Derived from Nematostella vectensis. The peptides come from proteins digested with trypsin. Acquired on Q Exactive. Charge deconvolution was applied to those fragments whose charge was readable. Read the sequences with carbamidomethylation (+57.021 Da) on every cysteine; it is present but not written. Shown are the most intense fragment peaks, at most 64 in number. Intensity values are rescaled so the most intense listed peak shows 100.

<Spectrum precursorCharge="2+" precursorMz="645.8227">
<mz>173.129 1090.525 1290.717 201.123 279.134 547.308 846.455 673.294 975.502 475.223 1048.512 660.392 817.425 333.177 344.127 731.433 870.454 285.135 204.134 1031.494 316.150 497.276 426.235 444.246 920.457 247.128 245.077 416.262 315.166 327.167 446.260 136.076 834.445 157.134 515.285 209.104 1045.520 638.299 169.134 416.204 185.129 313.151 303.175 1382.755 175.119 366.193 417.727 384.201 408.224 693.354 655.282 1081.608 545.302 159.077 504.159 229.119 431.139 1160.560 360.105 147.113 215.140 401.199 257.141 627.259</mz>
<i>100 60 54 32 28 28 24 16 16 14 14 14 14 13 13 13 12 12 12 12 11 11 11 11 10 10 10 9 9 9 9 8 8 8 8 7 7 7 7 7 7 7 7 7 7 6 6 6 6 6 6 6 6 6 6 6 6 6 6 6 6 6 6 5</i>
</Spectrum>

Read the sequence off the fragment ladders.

The precursor sits at m/z 645.8227 with charge 2+, so the neutral mass is 1289.631 Da.

Beginning at water plus a proton (19.018), read the y ions from the C-terminus:
y1 147.113: +128.095 = K
y2 204.134: +57.021 = G
y3 333.177: +129.043 = E
y4 446.260: +113.083 = L/I
y5 547.308: +101.048 = T
y6 660.392: +113.084 = L/I
y7 731.433: +71.041 = A
y8 846.455: +115.022 = D
y9 975.502: +129.047 = E
y10 1090.525: +115.023 = D
Delta (MH+ - last y): 200.11 = a gap consistent with L/I + S, or T + V

Beginning at a proton (1.007), read the b ions from the N-terminus:
b2 201.123: +200.116 = a gap consistent with L/I + S, or T + V
b3 316.150: +115.027 = D

The steps fix <gap 200.116>DEDALTLEGK, where a mass stands for residues that they leave open. L is written for L/I.

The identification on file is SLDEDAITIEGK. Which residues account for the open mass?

The gap of 200.116 is SL, calculated 200.116.
The whole peptide comes to 1289.635 Da, against 1289.631 measured.

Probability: 99%
Annotated peaks: 147.113 y1, 157.134 internal-AI-CO, 173.129 a2, 185.129 internal-AI, 201.123 b2, 204.134 y2, 215.140 internal-IT, 229.119 internal-LD, 245.077 internal-DE, 315.166 y3-H2O, 316.150 b3, 333.177 y3, 360.105 internal-DED, 431.139 internal-DEDA, 446.260 y4, 547.308 y5, 660.392 y6, 731.433 y7, 846.455 y8, 975.502 y9, 1090.525 y10